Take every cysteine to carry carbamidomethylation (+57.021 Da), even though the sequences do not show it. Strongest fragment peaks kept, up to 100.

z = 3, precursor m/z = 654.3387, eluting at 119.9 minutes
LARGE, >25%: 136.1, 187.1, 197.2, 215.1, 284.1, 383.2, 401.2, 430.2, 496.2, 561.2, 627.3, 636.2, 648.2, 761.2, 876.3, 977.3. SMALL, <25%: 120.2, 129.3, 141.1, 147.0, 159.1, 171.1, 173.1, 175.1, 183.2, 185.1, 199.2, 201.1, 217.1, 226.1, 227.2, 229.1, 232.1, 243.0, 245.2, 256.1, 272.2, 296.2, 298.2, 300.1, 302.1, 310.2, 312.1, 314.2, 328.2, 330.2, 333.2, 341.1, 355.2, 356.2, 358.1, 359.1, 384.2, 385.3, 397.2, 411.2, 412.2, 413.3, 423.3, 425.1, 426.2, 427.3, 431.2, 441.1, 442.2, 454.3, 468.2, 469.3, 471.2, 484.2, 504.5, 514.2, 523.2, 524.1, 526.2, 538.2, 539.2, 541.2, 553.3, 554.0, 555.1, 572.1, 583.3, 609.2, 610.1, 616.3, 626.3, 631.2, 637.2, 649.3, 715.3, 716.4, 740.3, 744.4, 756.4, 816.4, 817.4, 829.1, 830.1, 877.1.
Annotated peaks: 147.0 -> y1; 333.2 -> y2; 430.2 -> y3; 561.2 -> y4; 648.2 -> y5; 761.2 -> y6; 876.3 -> y7; 977.3 -> y8; 187.1 -> b2; 300.1 -> b3; 401.2 -> b4; 514.2 -> b5; 627.3 -> b6; 756.4 -> b7; 383.2 -> b4-H2O; 496.2 -> b5-H2O; 384.2 -> b4-H2O isotope; 431.2 -> y3 isotope; 649.3 -> y5 isotope; 877.1 -> y7 isotope
Call: GELTIIEDLTDLSMPWK
Est. probability: 0.99
Modified residues: none; Matched intensity: 36%; Cleavages seen: 14 of 16; Source protein: Putative tail sheath protein (SPN3US_0256, G5DEZ9); Residues: 526-542; Species: Salmonella phage

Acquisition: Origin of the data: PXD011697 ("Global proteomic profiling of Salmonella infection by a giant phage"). Sample from Salmonella phage SPN3US. Sample details: material: cells; medium: M9CA medium with glucose. Digest: trypsin. The instrument used was Orbitrap Fusion Lumos. Fragments were measured at unit resolution, so match them within 0.5 m/z.